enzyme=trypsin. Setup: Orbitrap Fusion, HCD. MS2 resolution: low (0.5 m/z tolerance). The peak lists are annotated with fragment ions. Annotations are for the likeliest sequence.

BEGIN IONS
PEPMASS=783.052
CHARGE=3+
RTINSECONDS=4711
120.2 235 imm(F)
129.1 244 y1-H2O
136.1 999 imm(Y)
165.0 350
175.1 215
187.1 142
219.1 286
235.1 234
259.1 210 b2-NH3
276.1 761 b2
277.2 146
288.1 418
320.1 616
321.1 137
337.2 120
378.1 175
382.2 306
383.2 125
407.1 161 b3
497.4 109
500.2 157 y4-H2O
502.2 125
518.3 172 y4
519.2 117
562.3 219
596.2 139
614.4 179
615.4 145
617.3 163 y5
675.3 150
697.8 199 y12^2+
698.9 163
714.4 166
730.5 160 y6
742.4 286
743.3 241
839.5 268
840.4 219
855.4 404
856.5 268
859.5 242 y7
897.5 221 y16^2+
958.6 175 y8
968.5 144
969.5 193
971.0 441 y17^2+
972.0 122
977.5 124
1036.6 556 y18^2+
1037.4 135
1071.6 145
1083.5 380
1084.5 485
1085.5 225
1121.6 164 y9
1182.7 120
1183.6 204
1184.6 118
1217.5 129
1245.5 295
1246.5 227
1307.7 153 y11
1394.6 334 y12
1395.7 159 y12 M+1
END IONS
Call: FQMFDGNISGEYVELVTNRK (prob. 99%)
Formula: C104H159N27O33S
Share of listed intensity explained: 38%
Cleavages seen: 11 of 19
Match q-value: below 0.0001
Protein match: Activator of 90 kDa heat shock protein ATPase homolog 2 (Ahsa2, Q8N9S3)
Protein positions: 243-262
Organism: Mus musculus
Order taken from the database: F1-Q2, D5-I8, G10-E11, T17-K20